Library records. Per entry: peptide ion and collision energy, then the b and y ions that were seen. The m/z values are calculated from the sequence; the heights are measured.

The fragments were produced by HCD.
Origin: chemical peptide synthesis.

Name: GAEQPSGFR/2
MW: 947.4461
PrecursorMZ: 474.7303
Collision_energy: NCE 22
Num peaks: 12
129.066 14 b(2)
175.119 1 y(1)
258.108 29 b(3)
282.150 8 y(5)²⁺
346.180 4 y(6)²⁺
379.209 3 y(3)
386.167 17 b(4)
410.701 9 y(7)²⁺
466.241 5 y(4)
563.294 100 y(5)
691.352 15 y(6)
820.395 5 y(7)

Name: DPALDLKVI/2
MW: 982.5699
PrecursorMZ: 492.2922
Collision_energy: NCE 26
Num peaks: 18
132.102 33 y(1)
213.087 45 b(2)
231.170 20 y(2)
284.124 100 b(3)
359.265 15 y(3)
377.211 9 b(7)²⁺
386.252 2 y(7)²⁺
397.208 26 b(4)
426.745 15 b(8)²⁺
434.779 38 y(8)²⁺
472.349 19 y(4)
512.235 22 b(5)
587.376 63 y(5)
625.319 28 b(6)
700.460 50 y(6)
753.414 24 b(7)
771.497 38 y(7)
852.483 37 b(8)

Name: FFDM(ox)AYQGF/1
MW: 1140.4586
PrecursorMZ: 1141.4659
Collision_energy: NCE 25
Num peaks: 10
351.166 11 y(3)
410.171 18 b(3)
514.230 12 y(4)
557.206 41 b(4)
628.244 100 b(5)
732.302 7 y(6)
791.307 98 b(6)
847.329 8 y(7)
919.365 71 b(7)
976.387 37 b(8)

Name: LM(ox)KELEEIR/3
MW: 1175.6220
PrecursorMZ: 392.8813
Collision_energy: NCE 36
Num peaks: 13
175.119 59 y(1)
195.114 11 b(3)²⁺
261.127 8 b(2)
288.203 100 y(2)
389.222 3 b(3)
417.246 48 y(3)
458.759 5 y(7)²⁺
518.264 8 b(4)
532.276 1 y(8)²⁺
546.288 45 y(4)
659.372 51 y(5)
788.415 58 y(6)
916.510 6 y(7)